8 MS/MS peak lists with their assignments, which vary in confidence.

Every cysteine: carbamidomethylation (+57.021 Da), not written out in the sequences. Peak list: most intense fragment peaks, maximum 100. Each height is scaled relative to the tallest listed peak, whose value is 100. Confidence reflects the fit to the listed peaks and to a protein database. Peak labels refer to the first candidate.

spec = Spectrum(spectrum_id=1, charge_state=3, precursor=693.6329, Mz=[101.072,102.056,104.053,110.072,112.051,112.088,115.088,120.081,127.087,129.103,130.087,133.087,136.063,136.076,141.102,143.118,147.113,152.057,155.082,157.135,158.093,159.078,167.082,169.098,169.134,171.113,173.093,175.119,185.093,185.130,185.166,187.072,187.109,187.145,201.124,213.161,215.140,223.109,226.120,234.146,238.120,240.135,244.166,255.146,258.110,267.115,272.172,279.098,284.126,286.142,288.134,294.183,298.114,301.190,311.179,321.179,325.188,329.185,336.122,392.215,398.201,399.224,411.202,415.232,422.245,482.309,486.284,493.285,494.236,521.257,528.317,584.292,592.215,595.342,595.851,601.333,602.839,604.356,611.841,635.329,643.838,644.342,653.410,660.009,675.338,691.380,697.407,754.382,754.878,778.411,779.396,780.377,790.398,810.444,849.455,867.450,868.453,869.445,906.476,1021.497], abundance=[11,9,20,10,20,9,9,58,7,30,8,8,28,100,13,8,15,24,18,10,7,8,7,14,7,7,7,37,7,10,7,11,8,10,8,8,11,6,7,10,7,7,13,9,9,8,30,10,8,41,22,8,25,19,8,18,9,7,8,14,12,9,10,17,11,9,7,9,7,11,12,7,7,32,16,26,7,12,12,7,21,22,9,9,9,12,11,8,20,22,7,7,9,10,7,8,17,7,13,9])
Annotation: 147.113 (y1 +K); 244.166 (y2 +P); 301.190 (y3 +G); 415.232 (y4 +N); 528.317 (y5 +L); 691.380 (y6 +Y); 778.411 (y7 +S); 849.455 (y8 +A); 906.476 (y9 +G); 1021.497 (y10 +D); 129.103 (y1-H2O); 130.087 (y1-NH3); 398.201 (y4-NH3); 298.114 (b3-H3PO4); 411.202 (b4-H3PO4); 592.215 (b5-H2O); 336.122 (internal YDG); 104.053 (immonium M); 136.076 (immonium Y)
Top candidate: NNS[+79.9663]ITPGMYDGASYLNGPK, probability 0.65; NNSIT[+79.9663]PGMYDGASYLNGPK, probability 0.30
Too few site-determining ions to place the modification firmly.

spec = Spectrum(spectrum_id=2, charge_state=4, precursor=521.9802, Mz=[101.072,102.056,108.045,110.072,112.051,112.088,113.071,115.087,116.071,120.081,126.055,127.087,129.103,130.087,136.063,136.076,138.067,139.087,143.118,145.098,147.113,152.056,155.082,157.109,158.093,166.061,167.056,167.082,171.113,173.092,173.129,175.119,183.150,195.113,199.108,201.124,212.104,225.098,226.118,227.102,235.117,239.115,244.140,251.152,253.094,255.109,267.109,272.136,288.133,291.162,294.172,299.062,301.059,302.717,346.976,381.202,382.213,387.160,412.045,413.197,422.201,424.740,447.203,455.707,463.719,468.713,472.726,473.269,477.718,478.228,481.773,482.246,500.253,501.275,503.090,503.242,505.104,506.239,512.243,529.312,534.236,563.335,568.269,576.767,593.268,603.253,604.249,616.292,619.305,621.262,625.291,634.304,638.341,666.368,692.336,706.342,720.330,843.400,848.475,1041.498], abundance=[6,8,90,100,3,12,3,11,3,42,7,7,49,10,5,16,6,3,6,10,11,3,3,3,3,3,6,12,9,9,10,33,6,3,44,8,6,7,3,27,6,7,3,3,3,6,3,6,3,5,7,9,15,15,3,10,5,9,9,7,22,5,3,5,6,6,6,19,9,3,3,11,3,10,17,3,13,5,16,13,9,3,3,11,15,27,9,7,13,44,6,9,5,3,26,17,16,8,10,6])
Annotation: 175.119 (y1 +R); 272.136 (b2 +DR); 387.160 (b3 +D); 534.236 (b4 +F); 621.262 (b5 +S); 720.330 (b6 +V); 157.109 (y1-H2O); 158.093 (y1-NH3); 381.202 (y3-H3PO4); 482.246 (y4-H3PO4); 619.305 (y5-H3PO4); 706.342 (y6-H3PO4); 843.400 (y7-H3PO4); 422.201 (y7-H3PO4^2+); 472.726 (y8-H3PO4^2+); 1041.498 (y9-H3PO4); 634.304 (y11-H3PO4^2+); 255.109 (b2-NH3); 603.253 (b5-H2O); 244.140 (a2); 506.239 (a4); 593.268 (a5); 692.336 (a6); 102.056 (immonium E); 110.072 (immonium H); 112.088 (immonium R-NH3); 120.081 (immonium F)
Top candidate: DRDFSVPEPTHSHTHS[+79.9663]R, probability 0.85; DRDFSVPEPTHSHT[+79.9663]HSR, probability 0.10; DRDFSVPEPTHS[+79.9663]HTHSR, probability 0.05
Too few site-determining ions to place the modification firmly.
Formula: C84H126N29O32P

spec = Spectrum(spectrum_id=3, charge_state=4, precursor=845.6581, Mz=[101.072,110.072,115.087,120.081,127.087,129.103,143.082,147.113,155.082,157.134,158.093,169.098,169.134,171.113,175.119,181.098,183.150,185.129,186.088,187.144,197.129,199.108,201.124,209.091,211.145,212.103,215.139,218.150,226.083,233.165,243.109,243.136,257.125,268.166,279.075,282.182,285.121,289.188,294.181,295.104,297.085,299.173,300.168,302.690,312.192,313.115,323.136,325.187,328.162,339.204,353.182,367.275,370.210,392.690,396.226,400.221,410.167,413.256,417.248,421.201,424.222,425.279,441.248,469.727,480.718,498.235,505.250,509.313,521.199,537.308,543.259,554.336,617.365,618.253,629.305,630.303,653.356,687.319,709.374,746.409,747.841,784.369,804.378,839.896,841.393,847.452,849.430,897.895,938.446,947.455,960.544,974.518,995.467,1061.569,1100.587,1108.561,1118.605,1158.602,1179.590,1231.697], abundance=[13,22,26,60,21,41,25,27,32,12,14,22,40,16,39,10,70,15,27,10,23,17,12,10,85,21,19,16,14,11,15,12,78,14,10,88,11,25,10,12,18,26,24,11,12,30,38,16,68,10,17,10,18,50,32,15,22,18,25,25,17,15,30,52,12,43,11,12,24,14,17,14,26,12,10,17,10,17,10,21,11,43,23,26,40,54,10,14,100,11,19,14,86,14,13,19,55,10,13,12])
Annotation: 175.119 (y1 +R); 630.303 (y6); 687.319 (y7 +G); 784.369 (y8 +P); 392.690 (y8^2+); 841.393 (y9 +G); 421.201 (y9^2+); 938.446 (y10 +P); 469.727 (y10^2+); 995.467 (y11 +G); 498.235 (y11^2+); 1108.561 (y12 +I); 1179.590 (y13 +A); 897.895 (b16^2+); 158.093 (y1-NH3); 209.091 (b2-H2O); 323.136 (b3-H2O); 199.108 (a2); 212.103 (internal GPG); 268.166 (internal APV); 282.182 (internal IAP); 294.181 (internal PVP); 325.187 (internal IGPG); 339.204 (internal AIGP); 629.305 (internal PPPEAH); 110.072 (immonium H); 120.081 (immonium F)
Top candidate: EPNES[+79.9663]PPPEAHPTFIAPVPLAIGPGPGSGSSHR, probability 0.75; EPNESPPPEAHPT[+79.9663]FIAPVPLAIGPGPGSGSSHR, probability 0.15
Too few site-determining ions to place the modification firmly.

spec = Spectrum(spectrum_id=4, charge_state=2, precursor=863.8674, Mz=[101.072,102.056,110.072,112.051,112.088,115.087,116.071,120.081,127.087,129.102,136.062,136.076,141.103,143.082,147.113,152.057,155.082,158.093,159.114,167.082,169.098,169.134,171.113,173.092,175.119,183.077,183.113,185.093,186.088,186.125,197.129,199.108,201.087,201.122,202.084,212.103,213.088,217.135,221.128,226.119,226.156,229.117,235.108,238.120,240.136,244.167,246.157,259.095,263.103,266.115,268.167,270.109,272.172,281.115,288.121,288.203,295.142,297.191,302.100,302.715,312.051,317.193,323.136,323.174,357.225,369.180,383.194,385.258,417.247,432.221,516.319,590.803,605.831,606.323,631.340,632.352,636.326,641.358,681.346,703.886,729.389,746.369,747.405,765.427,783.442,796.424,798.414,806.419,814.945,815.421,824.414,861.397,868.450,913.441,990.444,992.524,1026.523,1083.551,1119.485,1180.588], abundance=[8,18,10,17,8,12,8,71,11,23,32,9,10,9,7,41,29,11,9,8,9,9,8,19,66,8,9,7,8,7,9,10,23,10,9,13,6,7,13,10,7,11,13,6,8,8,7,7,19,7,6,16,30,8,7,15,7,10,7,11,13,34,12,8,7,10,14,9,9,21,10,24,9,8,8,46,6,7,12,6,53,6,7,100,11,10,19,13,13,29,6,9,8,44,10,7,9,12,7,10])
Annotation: 175.119 (y1 +R); 246.157 (y2 +A); 317.193 (y3 +A); 432.221 (y4 +D); 729.389 (y7 +PSI); 263.103 (b2 +FD); 158.093 (y1-NH3); 798.414 (y8-H3PO4); 913.441 (y9-H3PO4); 1026.523 (y10-H3PO4); 1083.551 (y11-H3PO4); 1180.588 (y12-H3PO4); 590.803 (y12-H3PO4^2+); 235.108 (a2); 212.103 (internal GPG); 268.167 (internal PGL); 302.100 (internal DEG); 383.194 (internal PGLD); 102.056 (immonium E); 112.088 (immonium R-NH3); 120.081 (immonium F)
Top candidate: FDEGPGLDS[+79.9663]PSIDAAR, probability 0.99
Formula: C70H108N19O30P

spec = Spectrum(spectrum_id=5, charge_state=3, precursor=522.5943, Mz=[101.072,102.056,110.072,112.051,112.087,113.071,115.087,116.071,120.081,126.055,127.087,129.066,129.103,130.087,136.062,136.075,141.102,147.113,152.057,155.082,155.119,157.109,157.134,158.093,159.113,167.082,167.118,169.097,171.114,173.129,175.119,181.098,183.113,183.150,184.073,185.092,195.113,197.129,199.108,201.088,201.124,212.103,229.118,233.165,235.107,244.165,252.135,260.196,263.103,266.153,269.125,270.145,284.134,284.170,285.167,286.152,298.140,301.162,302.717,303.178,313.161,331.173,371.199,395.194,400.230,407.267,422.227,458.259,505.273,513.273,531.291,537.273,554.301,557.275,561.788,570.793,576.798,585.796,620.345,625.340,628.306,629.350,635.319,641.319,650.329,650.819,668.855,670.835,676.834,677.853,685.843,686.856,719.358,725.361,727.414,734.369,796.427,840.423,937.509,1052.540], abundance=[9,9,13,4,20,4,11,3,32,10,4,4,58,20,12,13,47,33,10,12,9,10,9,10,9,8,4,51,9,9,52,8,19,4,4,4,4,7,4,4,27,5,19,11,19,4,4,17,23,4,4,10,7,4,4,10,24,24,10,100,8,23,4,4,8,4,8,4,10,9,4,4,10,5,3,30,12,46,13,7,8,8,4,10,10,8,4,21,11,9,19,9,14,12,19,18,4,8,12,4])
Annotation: 175.119 (y1 +R); 303.178 (y2 +Q); 531.291 (y4 +LD); 266.153 (y4^2+); 727.414 (y6 +PV); 229.118 (b2 +LD); 157.109 (y1-H2O); 158.093 (y1-NH3); 285.167 (y2-H2O); 286.152 (y2-NH3); 513.273 (y4-H2O); 796.427 (y7-H2O); 620.345 (y11-H3PO4^2+); 677.853 (y12-H3PO4^2+); 298.140 (b3-H3PO4); 371.199 (b7-H3PO4^2+); 937.509 (b9-H3PO4); 201.124 (a2); 101.072 (immonium Q); 112.087 (immonium R-NH3)
Top candidate: LDS[+79.9663]VTRSPVLDQR, probability 0.50; LDSVTRS[+79.9663]PVLDQR, probability 0.45
Too few site-determining ions to place the modification firmly.

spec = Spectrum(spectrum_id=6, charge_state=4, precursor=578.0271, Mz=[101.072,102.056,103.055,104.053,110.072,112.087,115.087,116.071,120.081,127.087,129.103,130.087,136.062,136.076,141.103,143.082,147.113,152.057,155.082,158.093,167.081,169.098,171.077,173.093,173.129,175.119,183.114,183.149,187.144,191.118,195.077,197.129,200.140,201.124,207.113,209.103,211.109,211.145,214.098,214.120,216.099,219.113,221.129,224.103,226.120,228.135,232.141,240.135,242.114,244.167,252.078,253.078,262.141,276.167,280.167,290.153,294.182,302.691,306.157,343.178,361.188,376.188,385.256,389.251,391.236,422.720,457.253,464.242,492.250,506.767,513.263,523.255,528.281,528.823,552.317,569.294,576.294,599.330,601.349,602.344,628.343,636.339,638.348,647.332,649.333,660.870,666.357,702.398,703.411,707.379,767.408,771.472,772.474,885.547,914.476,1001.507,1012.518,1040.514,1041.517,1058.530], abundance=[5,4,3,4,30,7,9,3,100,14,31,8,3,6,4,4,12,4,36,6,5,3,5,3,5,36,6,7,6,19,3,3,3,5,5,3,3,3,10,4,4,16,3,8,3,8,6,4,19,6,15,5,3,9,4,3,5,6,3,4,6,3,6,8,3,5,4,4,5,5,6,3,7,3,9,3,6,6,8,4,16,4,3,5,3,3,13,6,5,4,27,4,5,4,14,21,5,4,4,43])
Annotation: 147.113 (y1 +K); 262.141 (y2 +D); 376.188 (y3 +N); 523.255 (y4 +F); 636.339 (y5 +L); 707.379 (y6 +A); 422.720 (y7^2+ +H); 1012.518 (y9 +PA); 506.767 (y9^2+); 219.113 (b2 +FA); 290.153 (b3 +A); 129.103 (y1-H2O); 130.087 (y1-NH3); 191.118 (a2); 240.135 (internal AAP); 306.157 (internal PAH); 110.072 (immonium H); 112.087 (immonium R-NH3); 120.081 (immonium F)
Top candidate: FAAPS[+79.9663]RPLS[+79.9663]PLPAHALFNDK, probability 0.99
Formula: C100H155N27O32P2

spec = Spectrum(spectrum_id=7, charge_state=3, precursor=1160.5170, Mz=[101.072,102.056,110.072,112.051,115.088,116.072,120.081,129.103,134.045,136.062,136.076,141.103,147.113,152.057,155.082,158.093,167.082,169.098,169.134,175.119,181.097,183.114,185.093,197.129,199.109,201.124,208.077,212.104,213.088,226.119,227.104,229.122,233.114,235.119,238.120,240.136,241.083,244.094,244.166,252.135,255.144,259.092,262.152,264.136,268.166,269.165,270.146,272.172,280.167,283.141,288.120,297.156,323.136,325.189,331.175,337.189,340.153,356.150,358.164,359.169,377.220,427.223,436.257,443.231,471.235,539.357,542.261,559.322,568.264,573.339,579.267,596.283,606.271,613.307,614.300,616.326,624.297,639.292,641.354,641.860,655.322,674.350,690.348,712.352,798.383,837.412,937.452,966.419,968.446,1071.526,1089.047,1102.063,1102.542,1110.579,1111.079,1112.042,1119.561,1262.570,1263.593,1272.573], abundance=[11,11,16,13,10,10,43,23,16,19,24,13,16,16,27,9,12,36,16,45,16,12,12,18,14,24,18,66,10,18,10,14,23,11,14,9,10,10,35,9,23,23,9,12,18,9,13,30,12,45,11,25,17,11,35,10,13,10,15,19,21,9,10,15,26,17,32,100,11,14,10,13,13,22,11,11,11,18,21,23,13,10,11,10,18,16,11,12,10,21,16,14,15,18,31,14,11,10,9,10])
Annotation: 175.119 (y1 +R); 559.322 (y5); 280.167 (y5^2+); 674.350 (y6 +D); 837.412 (y7 +Y); 1071.526 (y9 +PH); 323.136 (b3 +[-17.0265]-QNP); 158.093 (y1-NH3); 101.072 (immonium Q); 110.072 (immonium H); 120.081 (immonium F); 136.076 (immonium Y)
Top candidate: [-17.0265]-QNPPLS[+79.9663]PSTSSHTSTSSFSLTSNPHYDPSVTR, probability 0.20; [-17.0265]-QNPPLSPS[+79.9663]TSSHTSTSSFSLTSNPHYDPSVTR, probability 0.05; [-17.0265]-QNPPLSPSTSS[+79.9663]HTSTSSFSLTSNPHYDPSVTR, probability 0.05; none of these, probability 0.70
Too few site-determining ions to place the modification firmly.

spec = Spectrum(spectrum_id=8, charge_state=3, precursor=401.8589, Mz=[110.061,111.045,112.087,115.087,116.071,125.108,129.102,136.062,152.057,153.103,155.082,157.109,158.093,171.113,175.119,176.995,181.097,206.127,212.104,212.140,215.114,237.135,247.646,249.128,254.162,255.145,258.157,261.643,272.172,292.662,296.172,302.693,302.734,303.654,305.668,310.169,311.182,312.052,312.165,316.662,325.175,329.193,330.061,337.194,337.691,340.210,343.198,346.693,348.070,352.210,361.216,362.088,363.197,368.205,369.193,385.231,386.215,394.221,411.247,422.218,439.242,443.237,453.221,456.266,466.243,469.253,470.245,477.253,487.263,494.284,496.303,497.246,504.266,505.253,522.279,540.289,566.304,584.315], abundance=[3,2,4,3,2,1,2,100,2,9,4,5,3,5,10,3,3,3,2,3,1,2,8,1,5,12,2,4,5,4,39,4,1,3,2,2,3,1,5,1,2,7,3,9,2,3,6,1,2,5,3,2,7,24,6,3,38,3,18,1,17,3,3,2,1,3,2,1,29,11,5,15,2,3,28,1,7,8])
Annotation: 175.119 (y1 +R); 272.172 (y2 +P); 329.193 (y3 +G); 386.215 (y4 +G); 487.263 (y5 +T); 584.315 (y6 +P); 292.662 (y6^2+); 254.162 (b2 +RP); 311.182 (b3 +G); 368.205 (b4 +G); 439.242 (b5 +A); 157.109 (y1-H2O); 158.093 (y1-NH3); 255.145 (y2-NH3); 312.165 (y3-NH3); 469.253 (y5-H2O); 566.304 (y6-H2O); 237.135 (b2-NH3); 422.218 (b5-NH3); 522.279 (b6-H3PO4); 261.643 (b6-H3PO4^2+); 310.169 (b7-H3PO4^2+); 466.243 (b11-H3PO4^2+); 340.210 (a4); 411.247 (a5); 155.082 (internal PG); 212.104 (internal PGG); 112.087 (immonium R-NH3)
Top candidate: RPGGAT[+79.9663]PTGGPR, probability 0.99
Formula: C46H79N18O18P

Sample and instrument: The biological material was derived from Neurospora crassa. Enzymatic digestion was performed using trypsin. Which instrument? Q Exactive.